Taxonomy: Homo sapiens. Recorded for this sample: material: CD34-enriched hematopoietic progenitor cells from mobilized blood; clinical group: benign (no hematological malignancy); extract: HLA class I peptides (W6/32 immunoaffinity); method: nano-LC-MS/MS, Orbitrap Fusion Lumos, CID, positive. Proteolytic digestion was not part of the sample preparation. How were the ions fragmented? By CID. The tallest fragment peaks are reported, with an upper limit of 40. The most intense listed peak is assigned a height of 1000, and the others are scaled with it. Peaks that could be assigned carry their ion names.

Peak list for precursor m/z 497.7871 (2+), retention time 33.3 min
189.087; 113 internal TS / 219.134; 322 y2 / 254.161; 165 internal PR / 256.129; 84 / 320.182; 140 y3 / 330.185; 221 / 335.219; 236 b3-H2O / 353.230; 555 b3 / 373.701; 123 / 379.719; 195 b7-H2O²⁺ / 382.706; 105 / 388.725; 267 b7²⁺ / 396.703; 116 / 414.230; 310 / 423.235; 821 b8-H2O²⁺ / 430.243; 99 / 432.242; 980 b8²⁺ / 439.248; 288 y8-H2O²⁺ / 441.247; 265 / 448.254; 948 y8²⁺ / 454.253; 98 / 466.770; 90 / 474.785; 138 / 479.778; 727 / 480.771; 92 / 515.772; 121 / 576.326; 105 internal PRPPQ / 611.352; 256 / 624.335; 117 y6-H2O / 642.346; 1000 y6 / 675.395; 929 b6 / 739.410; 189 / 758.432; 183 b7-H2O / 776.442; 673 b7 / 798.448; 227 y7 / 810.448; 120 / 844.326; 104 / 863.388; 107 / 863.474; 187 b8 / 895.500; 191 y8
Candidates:
- VPRPPQTSL	firm, 99%
Mods: none
Theoretical neutral mass: 993.5607 Da
Bond coverage: 6 of 8
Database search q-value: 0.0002
From protein: Protein Wiz (WIZ, O95785)
Protein positions: 1578-1586
Order not fixed by the main ion series: P4-Q6